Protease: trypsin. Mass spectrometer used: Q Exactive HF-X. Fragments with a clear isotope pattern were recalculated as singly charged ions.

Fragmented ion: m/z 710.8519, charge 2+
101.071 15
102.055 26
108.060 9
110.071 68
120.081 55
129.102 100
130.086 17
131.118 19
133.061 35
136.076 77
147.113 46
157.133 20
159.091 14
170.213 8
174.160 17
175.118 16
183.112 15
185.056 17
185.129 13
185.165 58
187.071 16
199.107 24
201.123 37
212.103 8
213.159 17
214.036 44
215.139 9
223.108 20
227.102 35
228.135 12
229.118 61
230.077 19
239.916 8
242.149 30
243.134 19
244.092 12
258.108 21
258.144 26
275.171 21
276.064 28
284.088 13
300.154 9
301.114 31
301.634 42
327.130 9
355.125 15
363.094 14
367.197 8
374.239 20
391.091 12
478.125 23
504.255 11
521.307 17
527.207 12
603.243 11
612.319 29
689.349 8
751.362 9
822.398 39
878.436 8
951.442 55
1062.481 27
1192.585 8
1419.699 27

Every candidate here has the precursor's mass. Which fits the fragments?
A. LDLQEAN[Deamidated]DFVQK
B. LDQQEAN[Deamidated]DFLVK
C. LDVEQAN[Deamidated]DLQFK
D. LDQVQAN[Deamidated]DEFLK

A = LDLQEAN[Deamidated]DFVQK.

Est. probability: 0.95
Ion assignments: 101.07 [imm Q], 102.06 [imm E], 120.08 [imm F], 129.10 [y1-H2O], 130.09 [y1-NH3], 147.11 [y1], 201.12 [a2], 229.12 [b2], 258.14 [y2-NH3], 275.17 [y2], 374.24 [y3], 521.31 [y4], 751.36 [y6], 822.40 [y7], 951.44 [y8], 1062.48 [y9-NH3], 1192.59 [y10]